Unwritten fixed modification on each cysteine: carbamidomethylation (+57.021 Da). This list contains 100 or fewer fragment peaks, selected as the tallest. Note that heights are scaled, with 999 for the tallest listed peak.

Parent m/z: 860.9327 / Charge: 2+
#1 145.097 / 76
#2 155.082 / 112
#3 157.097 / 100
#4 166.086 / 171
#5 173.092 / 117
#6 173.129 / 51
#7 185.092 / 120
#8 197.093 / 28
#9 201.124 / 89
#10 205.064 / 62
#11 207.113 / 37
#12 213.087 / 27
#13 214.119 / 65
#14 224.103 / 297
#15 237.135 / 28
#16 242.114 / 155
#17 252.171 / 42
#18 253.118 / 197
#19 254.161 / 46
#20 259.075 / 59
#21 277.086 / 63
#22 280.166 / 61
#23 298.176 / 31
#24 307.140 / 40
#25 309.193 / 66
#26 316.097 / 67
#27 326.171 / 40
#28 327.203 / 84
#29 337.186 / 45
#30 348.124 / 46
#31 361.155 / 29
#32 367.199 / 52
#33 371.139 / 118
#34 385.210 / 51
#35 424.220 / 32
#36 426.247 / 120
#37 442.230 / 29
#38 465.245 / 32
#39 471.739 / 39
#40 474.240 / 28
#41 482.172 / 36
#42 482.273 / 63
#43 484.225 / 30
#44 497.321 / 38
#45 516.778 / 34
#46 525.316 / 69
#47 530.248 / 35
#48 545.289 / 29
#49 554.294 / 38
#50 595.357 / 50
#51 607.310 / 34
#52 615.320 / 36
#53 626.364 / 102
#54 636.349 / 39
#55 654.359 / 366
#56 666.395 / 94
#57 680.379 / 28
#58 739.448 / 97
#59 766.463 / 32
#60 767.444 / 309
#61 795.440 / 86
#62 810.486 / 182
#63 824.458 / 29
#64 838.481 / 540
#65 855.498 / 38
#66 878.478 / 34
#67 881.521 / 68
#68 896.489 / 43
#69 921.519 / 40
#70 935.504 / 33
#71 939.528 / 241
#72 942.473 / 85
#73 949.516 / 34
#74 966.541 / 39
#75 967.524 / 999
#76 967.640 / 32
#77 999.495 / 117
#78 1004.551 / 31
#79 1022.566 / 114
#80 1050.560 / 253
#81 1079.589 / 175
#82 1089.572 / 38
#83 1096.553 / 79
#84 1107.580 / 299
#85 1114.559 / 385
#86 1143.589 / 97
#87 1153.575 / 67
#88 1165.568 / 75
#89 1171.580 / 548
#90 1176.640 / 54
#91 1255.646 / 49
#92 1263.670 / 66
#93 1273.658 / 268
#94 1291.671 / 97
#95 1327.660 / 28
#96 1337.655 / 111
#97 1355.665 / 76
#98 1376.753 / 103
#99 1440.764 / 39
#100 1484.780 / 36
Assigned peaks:
166.086  y1
253.118  y2
607.310  y6
173.092  b2
426.247  b4
525.316  b5
654.359  b6
767.444  b7
838.481  b8
967.524  b9
1114.559  b10
1171.580  b11
1355.665  b13
1484.780  y14-CH4SO
155.082  b2-H2O
636.349  b6-H2O
949.516  b9-H2O
1050.560  b10-CH4SO
1096.553  b10-H2O
1107.580  b11-CH4SO
1153.575  b11-H2O
1291.671  b13-CH4SO
1337.655  b13-H2O
145.097  a2
497.321  a5
626.364  a6
739.448  a7
810.486  a8
939.528  a9
1143.589  a11
157.097  PS-CO internal
173.129  SI-CO internal
185.092  PS internal
201.124  SI internal
205.064  M(ox)G internal
224.103  GPS-H2O internal
242.114  GPS internal
254.161  PR internal
259.075  EM(ox)-H2O internal
277.086  EM(ox) internal
280.166  PSI-H2O internal
298.176  PSI internal
348.124  AEM(ox) internal
385.210  PSIS internal
482.273  PRVE internal
595.357  PRVEL internal
666.395  PRVELA internal
Putative peptide: ATPRVELAEM(ox)GPSISF, secure, 99%
Formula: C75H121N19O25S
Explained intensity: 72%
Bonds covered: 12 of 15
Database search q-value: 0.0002
Protein: Ribosome production factor 2 homolog (Y54E10A.10, Q9N3F0)
Position in protein: 206-221
Order not shown by the fragments: A1-T2, P3-R4, P12-S13

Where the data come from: Taxon: Caenorhabditis elegans. Sample conditions: strain: syp-4::ha(ie29); gfp::cosa-1(meIs8); genotype: HA-tagged SYP-4, GFP-tagged COSA-1; material: meiotic nuclei from germline; time: young adult (48 hours after L1); medium: peptone-enriched nematode growth medium with E. coli OP50; treatment: bait: anti-HA antibody (SYP-4::HA); extract: anti-HA immunoprecipitation, in-gel digestion. Proteins were cut into peptides with chymotrypsin.